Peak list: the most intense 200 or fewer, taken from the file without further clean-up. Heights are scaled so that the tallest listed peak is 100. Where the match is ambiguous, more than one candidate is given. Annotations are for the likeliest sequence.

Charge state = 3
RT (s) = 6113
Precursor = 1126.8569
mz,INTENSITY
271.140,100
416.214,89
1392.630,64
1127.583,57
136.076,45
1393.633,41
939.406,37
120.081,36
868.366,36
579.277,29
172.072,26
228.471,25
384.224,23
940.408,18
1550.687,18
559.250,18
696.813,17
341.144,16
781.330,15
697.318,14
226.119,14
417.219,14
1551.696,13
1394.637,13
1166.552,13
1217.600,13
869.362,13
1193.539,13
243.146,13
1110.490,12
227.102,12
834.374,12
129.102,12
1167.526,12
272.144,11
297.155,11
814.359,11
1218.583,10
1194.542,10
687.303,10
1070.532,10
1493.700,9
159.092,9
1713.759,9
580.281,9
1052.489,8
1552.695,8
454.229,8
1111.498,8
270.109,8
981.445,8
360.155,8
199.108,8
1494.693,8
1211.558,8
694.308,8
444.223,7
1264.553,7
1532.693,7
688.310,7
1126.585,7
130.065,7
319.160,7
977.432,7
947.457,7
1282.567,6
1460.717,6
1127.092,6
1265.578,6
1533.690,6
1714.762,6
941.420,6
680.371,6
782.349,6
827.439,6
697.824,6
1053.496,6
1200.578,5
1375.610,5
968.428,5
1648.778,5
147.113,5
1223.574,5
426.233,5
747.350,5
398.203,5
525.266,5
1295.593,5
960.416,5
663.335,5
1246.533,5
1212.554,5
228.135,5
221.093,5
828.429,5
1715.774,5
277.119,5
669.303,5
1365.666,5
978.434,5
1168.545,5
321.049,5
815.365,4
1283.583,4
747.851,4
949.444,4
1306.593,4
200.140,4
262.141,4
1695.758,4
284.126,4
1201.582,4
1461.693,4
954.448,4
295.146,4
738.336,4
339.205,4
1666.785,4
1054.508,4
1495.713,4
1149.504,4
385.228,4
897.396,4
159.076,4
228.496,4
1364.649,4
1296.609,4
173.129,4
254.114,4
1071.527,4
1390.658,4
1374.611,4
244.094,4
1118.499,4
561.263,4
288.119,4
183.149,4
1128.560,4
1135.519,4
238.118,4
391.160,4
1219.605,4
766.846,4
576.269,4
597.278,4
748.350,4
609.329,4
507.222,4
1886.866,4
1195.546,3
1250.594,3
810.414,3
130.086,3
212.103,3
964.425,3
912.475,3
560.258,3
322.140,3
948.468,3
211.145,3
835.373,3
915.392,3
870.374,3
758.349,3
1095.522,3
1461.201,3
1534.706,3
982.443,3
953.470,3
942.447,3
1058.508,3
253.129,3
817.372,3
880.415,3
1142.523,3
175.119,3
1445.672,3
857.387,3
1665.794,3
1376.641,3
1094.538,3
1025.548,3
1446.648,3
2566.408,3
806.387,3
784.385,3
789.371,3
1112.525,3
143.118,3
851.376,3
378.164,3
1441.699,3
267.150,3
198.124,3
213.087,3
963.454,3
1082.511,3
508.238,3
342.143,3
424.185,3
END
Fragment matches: y1 +K = 147.11, y2 +D = 262.14, y3 +G = 319.16, y4 +P = 416.21, y5 +Y = 579.28, y6 +D = 694.31, y7 +S = 781.33, y8 +S = 868.37, y9 +A = 939.41, y10 +L = 1052.49, y11 +N = 1166.55, y12 +E = 1295.59, y13 +P = 1392.63, y13²⁺ = 696.81, y14²⁺ +T = 747.35, y15 +G = 1550.69, y16 +Y = 1713.76, y16²⁺ = 857.39, b2 +NG = 172.07, b3 +V = 271.14, b4 +L = 384.22, b6 +PQ = 609.33, b7 +A = 680.37, b8 +F = 827.44, b10 +DQ = 1070.53, b11 +F = 1217.60, b12 +F = 1364.65, b13 +E = 1493.70, b15 +TA = 1665.79, y1-H2O = 129.10, y1-NH3 = 130.09, y4-H2O = 398.20, y5-H2O = 561.26, y11-NH3 = 1149.50, y13-H2O = 1374.61, y13-NH3 = 1375.61, y14-H2O²⁺ = 738.34, y15-H2O = 1532.69, y15-H2O²⁺ = 766.85, y16-H2O = 1695.76, b3-H2O = 253.13, b3-NH3 = 254.11, b7-NH3 = 663.34, b8-NH3 = 810.41, b11-NH3 = 1200.58, b15-NH3 = 1648.78, a3 = 243.15, int. GT = 159.08, int. LP-CO = 183.15, int. PQ-CO = 198.12, int. TP = 199.11, int. NL-CO = 200.14, int. LP = 211.15, int. YG = 221.09, int. PQ = 226.12, int. PE = 227.10, int. NL = 228.14, int. DQ = 244.09, int. FF-CO = 267.15, int. PGD = 270.11, int. FE = 277.12, int. FF = 295.15, int. PQA = 297.16, int. YGT = 322.14, int. LPQ = 339.21, int. PEN = 341.14, int. FET-H2O = 360.16, int. FET = 378.16, int. FDQ = 391.16, int. FFE = 424.19, int. PQAF = 444.22, int. PENL = 454.23, int. PENLA = 525.27, int. PQAFD = 559.25, immonium F = 120.08, immonium Y = 136.08, b3 13C = 272.14, b4 13C = 385.23, y4 13C = 417.22, int. PQAFD 13C = 560.26, y5 13C = 580.28, y13²⁺ 13C = 697.32, y13²⁺ 13C2 = 697.82, y14²⁺ 13C = 747.85, y14²⁺ 13C2 = 748.35, y9 13C = 940.41, y9 13C2 = 941.42, y10 13C = 1053.50, y10 13C2 = 1054.51, b10 13C = 1071.53, b11-NH3 13C = 1201.58, y13 13C = 1393.63, y13 13C2 = 1394.64, b13 13C = 1494.69, y15-H2O 13C = 1533.69, y15-H2O 13C2 = 1534.71, y15 13C = 1551.70, y15 13C2 = 1552.70, b15 13C = 1666.79, y16 13C = 1714.76, y16 13C2 = 1715.77
Possible sequences:
1. NGVLPQAFDQFFETAYGTPENLASSDYPGDK (prob. 99%)
Mods: none
Precursor error: +3.7 ppm
Share of listed intensity explained: 67%
Source protein: Homeobox protein Hox-A11 (HOXA11, P31270)
Protein positions: 133-163
Species: Homo sapiens
Order taken from the database: N1-G2, P5-Q6, D9-Q10, T14-A15

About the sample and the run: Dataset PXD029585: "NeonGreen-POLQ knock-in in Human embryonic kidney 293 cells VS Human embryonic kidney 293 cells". The sample comes from Homo sapiens. The sample: strain: HEK-293T; material: nuclear extract; extract: mNeonGreen-Trap immunoprecipitation. The protein sample was treated with trypsin for digestion. MS instrument: Orbitrap Exploris 480 | fragmentation: HCD.